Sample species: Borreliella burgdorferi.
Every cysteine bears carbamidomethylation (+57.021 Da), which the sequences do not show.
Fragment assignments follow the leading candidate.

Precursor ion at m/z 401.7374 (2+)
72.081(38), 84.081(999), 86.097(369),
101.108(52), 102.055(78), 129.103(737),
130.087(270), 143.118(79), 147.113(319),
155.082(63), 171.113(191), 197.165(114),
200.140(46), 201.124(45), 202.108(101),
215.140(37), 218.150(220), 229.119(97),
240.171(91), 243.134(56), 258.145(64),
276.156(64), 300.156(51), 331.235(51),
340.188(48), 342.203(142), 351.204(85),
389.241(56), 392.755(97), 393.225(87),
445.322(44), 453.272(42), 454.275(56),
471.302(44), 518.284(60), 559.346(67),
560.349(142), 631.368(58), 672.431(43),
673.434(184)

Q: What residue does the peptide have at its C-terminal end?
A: K, lysine.

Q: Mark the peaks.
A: 147.113 = y1, 218.150 = y2, 243.134 = b2, 342.203 = b3, 129.103 = y1-H2O, 130.087 = y1-NH3, 200.140 = y2-H2O, 201.124 = y2-NH3, 453.272 = b4-NH3, 215.140 = a2, 393.225 = precursor-NH3 2+, 72.081 = imm(V), 84.081 = imm(K-NH3), 86.097 = imm(L/I), 101.108 = imm(K)

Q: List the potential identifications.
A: [Acetyl]-LSVKDAK - 99%

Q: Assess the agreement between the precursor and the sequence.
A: The computed m/z is 401.7371; the error is therefore +0.8 ppm.

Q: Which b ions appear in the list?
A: b2 and b3.

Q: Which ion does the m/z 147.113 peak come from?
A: m/z 147.113 is y1: the last residue (K), charge 1+.

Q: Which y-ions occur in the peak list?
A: y1 and y2.